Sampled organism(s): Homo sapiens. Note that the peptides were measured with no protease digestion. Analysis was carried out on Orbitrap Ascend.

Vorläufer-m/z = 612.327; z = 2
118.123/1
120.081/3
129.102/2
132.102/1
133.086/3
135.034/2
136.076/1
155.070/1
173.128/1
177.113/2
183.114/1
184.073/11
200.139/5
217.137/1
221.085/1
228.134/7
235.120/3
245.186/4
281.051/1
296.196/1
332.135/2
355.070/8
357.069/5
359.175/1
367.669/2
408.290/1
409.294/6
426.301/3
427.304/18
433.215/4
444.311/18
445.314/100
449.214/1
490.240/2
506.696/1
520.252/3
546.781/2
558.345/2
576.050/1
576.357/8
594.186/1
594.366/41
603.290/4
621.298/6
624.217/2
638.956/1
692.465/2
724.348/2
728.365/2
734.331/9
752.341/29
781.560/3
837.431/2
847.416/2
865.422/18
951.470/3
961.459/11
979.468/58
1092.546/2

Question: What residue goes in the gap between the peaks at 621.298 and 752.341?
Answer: The observed gap, 131.043, agrees with the residue mass of methionine (M), 131.040.

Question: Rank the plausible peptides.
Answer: HPDVATMLNIL - confident

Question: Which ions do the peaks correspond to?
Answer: 132.10 y1; 235.12 b2; 245.19 y2; 332.14 b3-H2O; 359.18 internal MLN; 367.67 b7-H2O(2+); 433.22 b8(2+); 449.21 b4; 490.24 b9(2+); 520.25 b5; 546.78 b10(2+); 603.29 b6-H2O; 621.30 b6; 724.35 a7; 734.33 b7-H2O; 752.34 b7; 837.43 a8; 847.42 b8-H2O; 865.42 b8; 951.47 a9; 961.46 b9-H2O; 979.47 b9; 1092.55 b10

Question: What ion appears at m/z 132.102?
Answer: mz=132.102; ion=y1; description=the last residue (L), charge 1+